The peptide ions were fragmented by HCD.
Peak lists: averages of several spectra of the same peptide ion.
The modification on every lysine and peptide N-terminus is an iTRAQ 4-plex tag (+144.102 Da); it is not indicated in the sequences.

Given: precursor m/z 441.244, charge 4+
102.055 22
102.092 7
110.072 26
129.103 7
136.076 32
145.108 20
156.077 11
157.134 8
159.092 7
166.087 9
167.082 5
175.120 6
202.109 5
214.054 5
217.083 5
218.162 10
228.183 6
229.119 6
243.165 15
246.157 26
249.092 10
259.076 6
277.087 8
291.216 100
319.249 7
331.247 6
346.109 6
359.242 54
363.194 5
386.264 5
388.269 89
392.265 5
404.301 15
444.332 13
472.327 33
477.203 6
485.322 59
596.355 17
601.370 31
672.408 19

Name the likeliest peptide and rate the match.
TLIEALDTM(+15.99)EPPK - near certain, 99%

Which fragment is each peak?
291.216 y1; 388.269 y2; 485.322 y3; 243.165 y3²⁺; 246.157 b1; 359.242 b2; 472.327 b3; 601.370 b4; 672.408 b5; 596.355 y4-H2O; 218.162 a1; 331.247 a2; 444.332 a3; 217.083 DT internal; 229.119 LD internal; 249.092 TM(+15.99) internal; 259.076 M(+15.99)E-H2O internal; 277.087 M(+15.99)E internal; 477.203 LDTM(+15.99) internal; 102.055 imm(E); 145.108 cleaved tag